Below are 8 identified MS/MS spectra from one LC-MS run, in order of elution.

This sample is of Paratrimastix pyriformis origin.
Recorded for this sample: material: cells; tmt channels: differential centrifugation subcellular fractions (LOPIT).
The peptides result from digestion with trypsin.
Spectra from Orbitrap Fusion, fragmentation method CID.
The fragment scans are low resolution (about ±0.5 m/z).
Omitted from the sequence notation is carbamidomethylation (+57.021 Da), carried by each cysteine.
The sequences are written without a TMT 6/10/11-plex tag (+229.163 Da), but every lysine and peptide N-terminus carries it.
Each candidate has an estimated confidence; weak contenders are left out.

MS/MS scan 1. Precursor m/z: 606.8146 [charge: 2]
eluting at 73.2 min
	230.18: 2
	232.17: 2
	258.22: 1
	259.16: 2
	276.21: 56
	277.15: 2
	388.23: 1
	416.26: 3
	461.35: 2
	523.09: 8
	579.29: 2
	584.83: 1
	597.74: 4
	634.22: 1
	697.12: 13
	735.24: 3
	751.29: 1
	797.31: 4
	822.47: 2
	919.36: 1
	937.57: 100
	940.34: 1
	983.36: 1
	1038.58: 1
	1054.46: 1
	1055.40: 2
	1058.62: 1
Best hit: WYGVSDTR
Probability: 99%
Other possibilities: none
Intensity explained: 79%
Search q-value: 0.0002
Protein: EXPERA domain-containing protein (PAPYR_5629, A0ABQ8UPM5)
Observed mass: 1211.615 Da
Explained peaks: [(259.16, "y2-NH3"), (276.21, "y2"), (416.26, "b1"), (597.74, "parent-H2O++"), (735.24, "b4"), (797.31, "y7"), (822.47, "b5"), (937.57, "b6")]

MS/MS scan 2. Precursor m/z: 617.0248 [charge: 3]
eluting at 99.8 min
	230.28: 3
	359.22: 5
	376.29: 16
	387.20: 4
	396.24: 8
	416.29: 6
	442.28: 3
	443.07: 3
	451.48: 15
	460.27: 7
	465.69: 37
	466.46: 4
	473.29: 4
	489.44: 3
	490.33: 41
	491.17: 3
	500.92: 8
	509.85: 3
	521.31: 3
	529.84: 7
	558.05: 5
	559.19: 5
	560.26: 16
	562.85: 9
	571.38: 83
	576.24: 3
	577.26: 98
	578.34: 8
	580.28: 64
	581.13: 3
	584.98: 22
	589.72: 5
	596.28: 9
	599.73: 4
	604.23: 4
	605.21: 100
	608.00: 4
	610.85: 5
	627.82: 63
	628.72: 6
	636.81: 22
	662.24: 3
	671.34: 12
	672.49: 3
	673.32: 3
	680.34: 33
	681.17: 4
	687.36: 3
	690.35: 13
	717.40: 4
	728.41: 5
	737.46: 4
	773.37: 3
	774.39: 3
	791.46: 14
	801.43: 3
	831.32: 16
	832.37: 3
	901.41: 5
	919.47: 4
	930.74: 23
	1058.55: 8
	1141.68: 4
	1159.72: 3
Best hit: LM[Oxidation]NLNVQTLSNK
Probability: 99%
Other possibilities: none
Intensity explained: 71%
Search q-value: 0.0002
Protein: Uncharacterized protein (PAPYR_5406, A0ABQ8UI14)
Observed mass: 1848.053 Da
Explained peaks: [(376.29, "y1"), (396.24, "y5++"), (451.48, "y6-H2O++"), (460.27, "y6++"), (465.69, "b6++"), (490.33, "y2"), (491.17, "y2 13C"), (509.85, "y7++"), (529.84, "b7++"), (560.26, "y3-NH3"), (571.38, "b8-H2O++"), (576.24, "a3"), (577.26, "y3"), (578.34, "y3 13C"), (580.28, "b8++"), (604.23, "b3"), (627.82, "b9-H2O++"), (636.81, "b9++"), (671.34, "b10-H2O++ or y10-H2O++"), (680.34, "y10++ or b10++"), (690.35, "y4"), (717.40, "b4"), (737.46, "b11++"), (773.37, "y5-H2O"), (791.46, "y5"), (831.32, "b5"), (832.37, "b5 13C"), (919.47, "y6"), (930.74, "b6"), (1058.55, "b7"), (1159.72, "b8")]

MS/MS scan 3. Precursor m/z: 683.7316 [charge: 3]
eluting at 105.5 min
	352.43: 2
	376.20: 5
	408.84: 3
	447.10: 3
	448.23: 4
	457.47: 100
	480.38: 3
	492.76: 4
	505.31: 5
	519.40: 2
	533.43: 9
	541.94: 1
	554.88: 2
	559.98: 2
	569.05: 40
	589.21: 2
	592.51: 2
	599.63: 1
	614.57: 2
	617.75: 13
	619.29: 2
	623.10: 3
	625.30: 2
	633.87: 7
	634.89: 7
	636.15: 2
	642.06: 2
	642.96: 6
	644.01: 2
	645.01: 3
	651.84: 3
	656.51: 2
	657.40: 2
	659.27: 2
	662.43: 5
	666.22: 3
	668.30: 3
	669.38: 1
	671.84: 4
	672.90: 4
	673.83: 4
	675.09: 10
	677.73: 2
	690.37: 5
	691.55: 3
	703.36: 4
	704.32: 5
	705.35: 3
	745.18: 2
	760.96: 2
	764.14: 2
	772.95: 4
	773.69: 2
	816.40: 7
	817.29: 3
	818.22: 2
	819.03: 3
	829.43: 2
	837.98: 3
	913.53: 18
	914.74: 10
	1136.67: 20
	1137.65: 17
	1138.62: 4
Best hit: HIPIPDYAPPTLEK
Probability: 99%
Other possibilities: none
Intensity explained: 63%
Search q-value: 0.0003
Protein: Tyrosine specific protein phosphatases domain-containing protein (PAPYR_5186, A0ABQ8UMI3)
Observed mass: 2048.173 Da
Explained peaks: [(376.20, "y1"), (457.47, "y6++"), (480.38, "b2"), (492.76, "y7++"), (505.31, "y2"), (533.43, "b7++"), (569.05, "b8++"), (617.75, "b9++"), (662.43, "a4"), (690.37, "b4"), (772.95, "b12++"), (816.40, "y5"), (817.29, "y5 13C"), (913.53, "y6"), (1136.67, "b8"), (1137.65, "b8 13C")]

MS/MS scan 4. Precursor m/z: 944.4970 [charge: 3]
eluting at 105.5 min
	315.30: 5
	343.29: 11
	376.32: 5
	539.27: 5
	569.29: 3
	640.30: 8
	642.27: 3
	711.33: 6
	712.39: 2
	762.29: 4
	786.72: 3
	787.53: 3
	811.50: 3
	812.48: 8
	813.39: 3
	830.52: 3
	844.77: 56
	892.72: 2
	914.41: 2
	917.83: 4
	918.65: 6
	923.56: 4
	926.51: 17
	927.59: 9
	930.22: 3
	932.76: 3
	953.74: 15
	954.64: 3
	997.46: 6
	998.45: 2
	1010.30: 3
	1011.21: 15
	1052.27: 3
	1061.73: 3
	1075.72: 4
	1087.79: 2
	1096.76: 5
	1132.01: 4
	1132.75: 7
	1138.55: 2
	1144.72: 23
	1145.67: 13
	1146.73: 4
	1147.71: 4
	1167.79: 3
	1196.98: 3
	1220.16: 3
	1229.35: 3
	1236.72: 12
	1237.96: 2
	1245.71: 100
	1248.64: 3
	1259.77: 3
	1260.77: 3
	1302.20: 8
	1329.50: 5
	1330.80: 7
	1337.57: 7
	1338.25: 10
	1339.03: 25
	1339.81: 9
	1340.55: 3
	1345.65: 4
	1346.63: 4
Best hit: LPEIEDKCEDFGQTATYK
Probability: 99%
Other possibilities: none
Intensity explained: 45%
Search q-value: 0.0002
Protein: Arsenite methyltransferase (PAPYR_6075, A0ABQ8UL97)
Observed mass: 2830.469 Da
Explained peaks: [(315.30, "a1"), (343.29, "b1"), (376.32, "y1"), (539.27, "y2"), (569.29, "b3"), (640.30, "y3"), (711.33, "y4"), (712.39, "y4 13C"), (811.50, "b5"), (812.48, "y5"), (813.39, "y5 13C"), (844.77, "b10++"), (923.56, "y6-NH3"), (926.51, "b6"), (927.59, "b6 13C"), (953.74, "y12++"), (997.46, "y7"), (998.45, "y7 13C"), (1011.21, "y13++"), (1075.72, "y14++"), (1096.76, "b15++"), (1144.72, "y8"), (1145.67, "y8 13C"), (1259.77, "y9"), (1260.77, "y9 13C")]

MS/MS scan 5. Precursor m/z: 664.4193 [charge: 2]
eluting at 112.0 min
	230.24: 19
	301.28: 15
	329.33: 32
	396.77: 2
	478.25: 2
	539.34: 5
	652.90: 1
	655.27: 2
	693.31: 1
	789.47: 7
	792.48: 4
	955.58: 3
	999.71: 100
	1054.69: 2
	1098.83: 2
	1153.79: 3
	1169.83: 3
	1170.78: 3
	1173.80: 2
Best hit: VPLPGVYVVR
Probability: 99%
Other possibilities: none
Intensity explained: 83%
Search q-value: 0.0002
Protein: Nodal modulator 3 (PAPYR_3891, A0ABQ8UQM5)
Observed mass: 1326.824 Da
Explained peaks: [(301.28, "a1"), (329.33, "b1"), (539.34, "b3"), (789.47, "y7"), (792.48, "b6"), (955.58, "b7"), (999.71, "y9"), (1054.69, "b8"), (1153.79, "b9")]

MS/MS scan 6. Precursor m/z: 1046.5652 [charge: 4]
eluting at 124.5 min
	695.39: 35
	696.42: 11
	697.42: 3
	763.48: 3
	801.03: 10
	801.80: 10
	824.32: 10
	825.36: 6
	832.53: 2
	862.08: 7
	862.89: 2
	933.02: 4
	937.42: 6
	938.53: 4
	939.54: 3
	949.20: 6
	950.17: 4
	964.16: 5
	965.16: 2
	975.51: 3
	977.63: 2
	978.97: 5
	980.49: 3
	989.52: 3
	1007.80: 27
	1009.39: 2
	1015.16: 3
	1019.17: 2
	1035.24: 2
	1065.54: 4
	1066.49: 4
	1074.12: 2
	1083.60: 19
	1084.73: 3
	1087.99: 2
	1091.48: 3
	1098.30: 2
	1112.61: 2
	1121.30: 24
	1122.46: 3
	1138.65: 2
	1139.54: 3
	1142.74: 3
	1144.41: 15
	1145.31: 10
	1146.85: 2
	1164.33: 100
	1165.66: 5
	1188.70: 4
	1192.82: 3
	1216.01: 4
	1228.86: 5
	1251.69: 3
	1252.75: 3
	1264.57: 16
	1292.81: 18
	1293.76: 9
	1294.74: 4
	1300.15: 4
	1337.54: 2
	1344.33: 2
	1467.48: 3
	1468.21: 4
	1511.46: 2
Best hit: AM[Oxidation]INNEGYIPAAVHHPNVLPAAGPPLEVQLEPGGPVLR
Probability: 90%
Other possibilities: none
Intensity explained: 52%
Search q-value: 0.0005
Protein: Protein kinase domain-containing protein (PAPYR_9050, A0ABQ8UAX5)
Observed mass: 4182.232 Da
Explained peaks: [(695.39, "y7"), (696.42, "y7 13C"), (801.03, "y15++"), (824.32, "y8"), (825.36, "y8 13C"), (937.42, "y9"), (938.53, "y9 13C"), (949.20, "y19++"), (975.51, "b7"), (1065.54, "y10"), (1121.30, "b8-NH3"), (1122.46, "b8-NH3 13C"), (1138.65, "b8"), (1144.41, "b19++"), (1164.33, "y11 or y34-H2O+++"), (1251.69, "b9"), (1252.75, "b9 13C")]

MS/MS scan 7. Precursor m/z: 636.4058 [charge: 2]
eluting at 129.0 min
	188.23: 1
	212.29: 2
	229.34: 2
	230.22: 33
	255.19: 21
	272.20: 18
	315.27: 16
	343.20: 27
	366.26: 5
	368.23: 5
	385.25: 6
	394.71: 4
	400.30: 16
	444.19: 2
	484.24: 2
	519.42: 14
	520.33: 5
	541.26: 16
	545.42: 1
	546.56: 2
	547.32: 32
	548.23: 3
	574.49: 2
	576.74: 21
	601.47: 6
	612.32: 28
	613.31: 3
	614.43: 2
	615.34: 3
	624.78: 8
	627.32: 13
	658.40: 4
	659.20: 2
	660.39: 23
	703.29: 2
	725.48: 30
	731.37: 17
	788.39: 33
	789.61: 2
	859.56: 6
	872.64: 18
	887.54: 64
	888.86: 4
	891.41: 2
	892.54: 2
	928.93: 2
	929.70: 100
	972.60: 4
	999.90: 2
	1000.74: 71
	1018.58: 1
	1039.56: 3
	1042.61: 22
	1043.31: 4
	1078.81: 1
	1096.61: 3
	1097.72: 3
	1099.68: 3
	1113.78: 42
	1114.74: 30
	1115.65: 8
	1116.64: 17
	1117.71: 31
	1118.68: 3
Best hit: LGFIAGVIPR
Probability: 99%
Other possibilities: none
Intensity explained: 67%
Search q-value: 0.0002
Protein: V-type proton ATPase subunit a (PAPYR_10425, A0ABQ8U8U1)
Observed mass: 1270.797 Da
Explained peaks: [(255.19, "y2-NH3"), (272.20, "y2"), (315.27, "a1"), (343.20, "b1"), (368.23, "y3-NH3"), (385.25, "y3"), (400.30, "b2"), (519.42, "a3"), (541.26, "y5"), (547.32, "b3"), (548.23, "b3 13C"), (612.32, "y6"), (613.31, "y6 13C"), (627.32, "parent-H2O++"), (660.39, "b4"), (725.48, "y7"), (731.37, "b5"), (788.39, "b6"), (859.56, "a7"), (872.64, "y8"), (887.54, "b7"), (929.70, "y9"), (972.60, "a8"), (1000.74, "b8"), (1097.72, "b9")]

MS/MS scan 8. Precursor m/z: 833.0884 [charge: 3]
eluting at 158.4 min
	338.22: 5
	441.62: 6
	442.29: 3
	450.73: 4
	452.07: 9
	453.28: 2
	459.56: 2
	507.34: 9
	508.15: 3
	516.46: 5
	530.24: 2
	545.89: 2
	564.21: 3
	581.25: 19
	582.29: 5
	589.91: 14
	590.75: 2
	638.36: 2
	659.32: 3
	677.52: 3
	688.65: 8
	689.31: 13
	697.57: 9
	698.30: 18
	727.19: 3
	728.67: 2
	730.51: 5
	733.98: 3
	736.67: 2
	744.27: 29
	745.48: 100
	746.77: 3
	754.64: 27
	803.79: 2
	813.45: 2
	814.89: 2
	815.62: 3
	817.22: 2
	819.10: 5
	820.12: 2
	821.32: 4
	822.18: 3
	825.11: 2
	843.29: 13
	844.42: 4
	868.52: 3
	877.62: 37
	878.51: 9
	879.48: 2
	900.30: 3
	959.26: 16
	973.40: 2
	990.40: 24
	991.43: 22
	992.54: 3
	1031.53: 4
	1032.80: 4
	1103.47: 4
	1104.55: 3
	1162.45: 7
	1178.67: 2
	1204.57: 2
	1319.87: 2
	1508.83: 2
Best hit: ATGAEATSLFDTLFVYENYR
Probability: 99%
Other possibilities: none
Intensity explained: 69%
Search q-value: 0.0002
Protein: Linear gramicidin synthase subunit C (PAPYR_2616, A0ABQ8UQN4)
Observed mass: 2496.243 Da
Explained peaks: [(338.22, "y2"), (452.07, "y3"), (530.24, "b4"), (564.21, "y4-NH3"), (581.25, "y4"), (582.29, "y4 13C"), (589.91, "b10++"), (659.32, "b5"), (688.65, "b12-H2O++"), (698.30, "b12++"), (733.98, "y11++"), (744.27, "y5"), (745.48, "b13-H2O++"), (754.64, "b13++"), (813.45, "b7-H2O"), (843.29, "y6"), (844.42, "y6 13C"), (868.52, "b15-H2O++"), (877.62, "b15++"), (959.26, "b16++"), (990.40, "y7"), (1031.53, "b9"), (1103.47, "y8"), (1104.55, "y8 13C"), (1178.67, "b10"), (1204.57, "y9")]